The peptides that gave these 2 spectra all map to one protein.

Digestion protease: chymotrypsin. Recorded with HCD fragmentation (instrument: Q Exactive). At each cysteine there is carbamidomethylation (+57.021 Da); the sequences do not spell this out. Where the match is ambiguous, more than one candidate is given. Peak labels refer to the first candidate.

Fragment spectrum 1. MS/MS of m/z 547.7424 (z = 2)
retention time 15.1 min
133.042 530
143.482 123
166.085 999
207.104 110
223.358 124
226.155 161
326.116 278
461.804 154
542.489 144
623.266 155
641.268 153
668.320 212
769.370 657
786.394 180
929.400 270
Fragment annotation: 166.085 y1 +F, 326.116 y2 +C, 226.155 b2 +KP, 668.320 b6, 769.370 b7 +T, 929.400 b8 +C, 133.042 immonium C(cam)
Hits:
1. KPPEESTCF | confident

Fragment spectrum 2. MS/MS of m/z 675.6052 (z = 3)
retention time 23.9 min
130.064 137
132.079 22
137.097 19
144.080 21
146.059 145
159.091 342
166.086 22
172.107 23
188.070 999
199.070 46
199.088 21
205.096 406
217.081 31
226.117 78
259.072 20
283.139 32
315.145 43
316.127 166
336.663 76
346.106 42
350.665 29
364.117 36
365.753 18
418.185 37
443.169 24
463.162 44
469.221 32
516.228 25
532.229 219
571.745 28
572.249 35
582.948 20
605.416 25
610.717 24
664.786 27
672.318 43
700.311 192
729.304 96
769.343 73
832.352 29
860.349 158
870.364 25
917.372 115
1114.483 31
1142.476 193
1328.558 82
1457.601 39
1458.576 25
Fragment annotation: 205.096 y1 +W, 418.185 b3 +TCR, 532.229 b4 +N, 315.145 b5++ +P, 700.311 b6 +A, 350.665 b6++, 860.349 b7 +C, 917.372 b8 +G, 1142.476 b10 +PQ, 571.745 b10++, 1328.558 b11 +W, 664.786 b11++, 1457.601 b12 +E, 729.304 b12++, 316.127 y2-H2O, 672.318 a6, 832.352 a7, 1114.483 a10, 199.070 int. SE-H2O, 217.081 int. SE, 226.117 int. PQ, 283.139 int. NPA, 346.106 int. EM[+15.9949]S-H2O, 364.117 int. EM[+15.9949]S, 443.169 int. NPAC, 463.162 int. WEM[+15.9949], 469.221 int. GPQW, 159.091 immonium W, 572.249 b10++ isotope
Hits:
1. TCRNPACGPQWEM[+15.9949]SEW | confident

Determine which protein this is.
ADAMTS-like protein 2 (Adamtsl2, Q7TSK7).

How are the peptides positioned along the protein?
TCRNPACGPQWEMSEW (685-700), KPPEESTCF (848-856).

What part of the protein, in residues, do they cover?
covered=25; length=957 residues; coverage=3%